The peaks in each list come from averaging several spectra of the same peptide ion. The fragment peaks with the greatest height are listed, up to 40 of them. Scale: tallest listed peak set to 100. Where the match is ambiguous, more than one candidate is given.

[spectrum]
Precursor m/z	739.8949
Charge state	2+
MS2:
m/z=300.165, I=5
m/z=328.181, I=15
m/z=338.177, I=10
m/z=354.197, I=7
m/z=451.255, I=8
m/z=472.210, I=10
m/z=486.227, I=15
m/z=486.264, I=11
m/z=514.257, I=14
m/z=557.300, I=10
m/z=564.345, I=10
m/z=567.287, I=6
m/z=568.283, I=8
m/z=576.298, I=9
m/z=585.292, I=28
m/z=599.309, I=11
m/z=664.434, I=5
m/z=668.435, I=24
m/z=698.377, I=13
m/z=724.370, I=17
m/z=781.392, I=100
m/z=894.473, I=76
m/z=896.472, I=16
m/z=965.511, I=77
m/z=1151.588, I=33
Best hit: VDIWALGC(cam)LLYR (confidence 99%)
Modified residues: carbamidomethylation on C8
Chemical formula: C69H107N17O17S
Monoisotopic mass: 1477.7752 Da
Bond coverage: 8 of 11
Order not shown by the fragments: V1-I3, Y11-R12
Peaks accounted for:
781.392  y6+
965.511  y8+
894.473  y7+
1151.588  y9+
585.292  b5+
724.370  y5+
328.181  b3+
486.227  internal DIWA
514.257  b4+
698.377  b6+
486.264  a4+
564.345  y4+
557.300  a5+
338.177  y2+
576.298  y9++
451.255  y3+
567.287  b5-H2O+
300.165  internal IW

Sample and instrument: Sample source (organism): Zea mays. Fragmentation was carried out by CID.